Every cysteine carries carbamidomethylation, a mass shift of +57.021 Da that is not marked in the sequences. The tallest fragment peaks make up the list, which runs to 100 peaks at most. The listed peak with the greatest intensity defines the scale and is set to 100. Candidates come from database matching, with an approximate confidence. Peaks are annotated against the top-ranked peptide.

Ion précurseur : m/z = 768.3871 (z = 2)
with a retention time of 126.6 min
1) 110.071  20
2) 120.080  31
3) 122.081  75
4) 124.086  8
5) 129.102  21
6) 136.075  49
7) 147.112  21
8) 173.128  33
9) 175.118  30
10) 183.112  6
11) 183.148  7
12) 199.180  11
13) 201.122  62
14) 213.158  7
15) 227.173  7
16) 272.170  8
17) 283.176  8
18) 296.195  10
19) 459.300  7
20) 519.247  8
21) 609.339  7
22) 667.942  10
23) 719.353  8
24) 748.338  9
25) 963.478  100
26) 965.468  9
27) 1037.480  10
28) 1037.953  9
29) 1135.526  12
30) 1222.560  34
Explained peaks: 120.080 is immonium F, 173.128 is a2, 175.118 is y1, 183.112 is b2-H2O, 201.122 is b2, 296.195 is b3-H2O, 519.247 is y4, 719.353 is y6, 963.478 is y8, 1135.526 is y10, 1222.560 is y11
Likeliest peptide: LSISGDPFTVNETR
Est. probability: 90%
Mods: none
Formula: C66H106N18O24
Calculated mass: 1534.7627 Da
Precursor error: -2.0 ppm
Intensity explained: 52%
Cleavages seen: 7 of 13
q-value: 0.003
Measured neutral mass: 1534.760 Da
Stretches of unproven order: L1-S2, G5-D6, P7-F8, T9-V10, N11-T13

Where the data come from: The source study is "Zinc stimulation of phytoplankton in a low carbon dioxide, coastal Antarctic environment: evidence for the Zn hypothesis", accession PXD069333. Conditions of this sample: organism: marine phytoplankton community (marine metagenome); material: seawater particulate biomass on GFF filter; setting: coastal Antarctic surface ocean, shipboard incubation. Protease for the digest: trypsin. Spectra from Orbitrap Fusion.